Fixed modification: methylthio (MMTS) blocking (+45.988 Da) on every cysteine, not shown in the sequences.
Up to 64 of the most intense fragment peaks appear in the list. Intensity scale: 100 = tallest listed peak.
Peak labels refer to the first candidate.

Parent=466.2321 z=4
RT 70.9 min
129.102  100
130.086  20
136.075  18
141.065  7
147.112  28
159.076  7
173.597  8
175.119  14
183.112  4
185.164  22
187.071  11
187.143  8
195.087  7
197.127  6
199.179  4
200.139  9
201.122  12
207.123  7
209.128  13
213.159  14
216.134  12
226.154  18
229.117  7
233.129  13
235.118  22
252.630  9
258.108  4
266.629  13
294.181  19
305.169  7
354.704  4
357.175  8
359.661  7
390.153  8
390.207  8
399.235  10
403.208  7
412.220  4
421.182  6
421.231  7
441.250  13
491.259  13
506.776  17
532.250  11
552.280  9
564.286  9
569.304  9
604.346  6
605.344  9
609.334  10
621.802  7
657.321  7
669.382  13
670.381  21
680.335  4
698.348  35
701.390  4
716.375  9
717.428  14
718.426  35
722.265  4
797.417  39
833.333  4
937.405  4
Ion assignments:
m/z 129.102: y1-H2O
m/z 130.086: y1-NH3
m/z 147.112: y1
m/z 173.597: b3-NH3^2+
m/z 209.128: b2-NH3
m/z 226.154: b2
m/z 258.108: int. GEA
m/z 266.629: b5-NH3^2+
m/z 294.181: y2
m/z 357.175: int. VEQ
m/z 359.661: b7-NH3^2+
m/z 390.207: y6-H2O^2+
m/z 403.208: b4-NH3
m/z 421.182: int. PHGE
m/z 441.250: y3
m/z 506.776: y8^2+
m/z 532.250: b5-NH3
m/z 552.280: y4-NH3
m/z 564.286: y9^2+
m/z 569.304: y4
m/z 621.802: y10^2+
m/z 657.321: y11^2+
m/z 680.335: y5-H2O
m/z 698.348: y5
m/z 797.417: y6
m/z 833.333: b8-NH3
m/z 937.405: b9
Top hit: KPHGEADDSKVEQFFK
Probability correct: 0.99
Modifications: none; Elemental formula: C83H124N22O27; Calculated mass: 1860.9006 Da; Error: -0.7 ppm; Explained intensity: 52%; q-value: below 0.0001; Protein: Glucose-6-phosphate 1-dehydrogenase (ZWF1, P11412); Residues: 71-86; Species: Saccharomyces cerevisiae; Neutral mass: 1860.899 Da

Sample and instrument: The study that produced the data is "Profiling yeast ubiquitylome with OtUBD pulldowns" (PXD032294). Derived from Saccharomyces cerevisiae. Recorded for this sample: material: whole cell lysate, affinity pulldown eluate; medium: YPD; time: mid-exponential phase. Peptides were generated by digestion with trypsin. The mass spectrometer used for acquisition was Q Exactive.